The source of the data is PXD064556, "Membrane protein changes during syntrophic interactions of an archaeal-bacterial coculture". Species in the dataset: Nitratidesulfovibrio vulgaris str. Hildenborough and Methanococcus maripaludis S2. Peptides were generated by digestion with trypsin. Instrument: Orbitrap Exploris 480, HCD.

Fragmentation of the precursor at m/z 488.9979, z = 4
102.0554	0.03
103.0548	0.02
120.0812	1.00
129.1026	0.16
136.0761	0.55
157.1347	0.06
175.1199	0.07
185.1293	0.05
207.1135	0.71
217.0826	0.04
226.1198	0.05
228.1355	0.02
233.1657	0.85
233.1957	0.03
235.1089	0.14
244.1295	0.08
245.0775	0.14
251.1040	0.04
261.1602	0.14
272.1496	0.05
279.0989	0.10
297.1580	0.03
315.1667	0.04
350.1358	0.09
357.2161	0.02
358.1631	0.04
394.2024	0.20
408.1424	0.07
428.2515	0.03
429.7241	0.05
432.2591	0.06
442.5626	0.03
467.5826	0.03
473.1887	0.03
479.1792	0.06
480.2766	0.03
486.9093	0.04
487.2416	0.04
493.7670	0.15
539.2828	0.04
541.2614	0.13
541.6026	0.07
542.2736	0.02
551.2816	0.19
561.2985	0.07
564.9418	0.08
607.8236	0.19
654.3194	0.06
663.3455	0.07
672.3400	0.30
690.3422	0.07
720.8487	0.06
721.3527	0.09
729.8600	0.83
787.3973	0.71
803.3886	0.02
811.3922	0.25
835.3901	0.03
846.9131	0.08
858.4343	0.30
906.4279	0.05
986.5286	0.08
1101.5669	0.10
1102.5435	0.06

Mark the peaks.
  120.0812 F immonium
  233.1657 a2+
  729.8600 y12++
  787.3973 y6+
  207.1135 internal AY-CO
  136.0761 Y immonium
  672.3400 y11++
  858.4343 y7+
  811.3922 y13++
  394.2024 y6++
  607.8236 y10++
  551.2816 y9++
  493.7670 y8++
  245.0775 internal DE
  261.1602 b2+
  235.1089 internal AY
  541.2614 y13+++
  279.0989 internal YD
  1101.5669 y9+
  350.1358 internal AYD
  721.3527 y12-NH3++
  846.9131 y14++
  564.9418 y14+++
  986.5286 y8+
  244.1295 internal DK
  408.1424 internal YDE
  561.2985 y4+
  175.1199 y1+
  690.3422 y5+
  663.3455 y11-H2O++
  720.8487 y12-H2O++
  432.2591 y3+
  157.1347 internal IA-CO
  479.1792 internal AYDE
  272.1496 y4-H2O++
  185.1293 internal IA
  429.7241 y7++
  251.1040 internal YD-CO
  315.1667 internal DKA
  487.2416 y12+++ 13C
  486.9093 y12+++
  217.0826 internal DE-CO
  358.1631 internal DEI
  473.1887 internal DEID
  102.0554 E immonium
  428.2515 internal IDKA
  542.2736 y9-H2O++
  357.2161 internal IDK

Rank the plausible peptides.
FIAYDEIDKAPEEKER
Assignment confidence: high

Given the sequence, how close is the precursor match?
Theoretical m/z 488.9955; mass error +5.0 ppm.

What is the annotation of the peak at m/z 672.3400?
Identity of m/z 672.3400: y11++ - the last 11 residues (EIDKAPEEKER), charge 2+.